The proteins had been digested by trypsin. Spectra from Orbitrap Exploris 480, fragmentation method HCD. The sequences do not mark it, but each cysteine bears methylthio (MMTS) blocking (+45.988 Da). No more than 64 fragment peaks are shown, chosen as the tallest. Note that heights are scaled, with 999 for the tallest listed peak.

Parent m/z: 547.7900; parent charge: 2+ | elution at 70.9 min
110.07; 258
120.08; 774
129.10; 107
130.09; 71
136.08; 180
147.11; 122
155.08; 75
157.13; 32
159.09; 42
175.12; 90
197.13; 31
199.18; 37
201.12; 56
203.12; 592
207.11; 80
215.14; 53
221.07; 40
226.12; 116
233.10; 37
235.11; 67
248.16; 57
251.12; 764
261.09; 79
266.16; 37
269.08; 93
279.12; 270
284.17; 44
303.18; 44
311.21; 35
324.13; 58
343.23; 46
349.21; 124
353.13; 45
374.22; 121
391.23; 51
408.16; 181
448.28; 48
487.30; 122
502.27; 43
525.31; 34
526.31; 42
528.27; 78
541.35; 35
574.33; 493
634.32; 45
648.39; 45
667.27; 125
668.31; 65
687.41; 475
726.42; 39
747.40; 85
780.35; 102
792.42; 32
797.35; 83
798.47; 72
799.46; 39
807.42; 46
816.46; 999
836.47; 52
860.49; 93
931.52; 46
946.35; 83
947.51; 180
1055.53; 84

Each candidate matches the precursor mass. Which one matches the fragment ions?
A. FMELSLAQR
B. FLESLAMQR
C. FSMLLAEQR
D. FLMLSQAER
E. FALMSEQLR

Answer A: FMELSLAQR. Matches among the b and y ions: 9 for A, 3 for B, 4 for C, 2 for D and 2 for E.

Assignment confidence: near certain
Labelled peaks:
y7+ 816.46
imm(F) 120.08
a2+ 251.12
y5+ 574.33
y6+ 687.41
b2+ 279.12
b3+ 408.16
y4+ 487.30
y3+ 374.22
y1+ 175.12
int. ME 261.09
int. LS 201.12
y2+ 303.18
int. ME-CO 233.10
Likely also present: YAILNEPFK (2+, m/z 547.80): y1+ 147.11, b2+ 235.11, y3+ 391.23, y5+ 634.32, y6+ 747.40, y7+ 860.49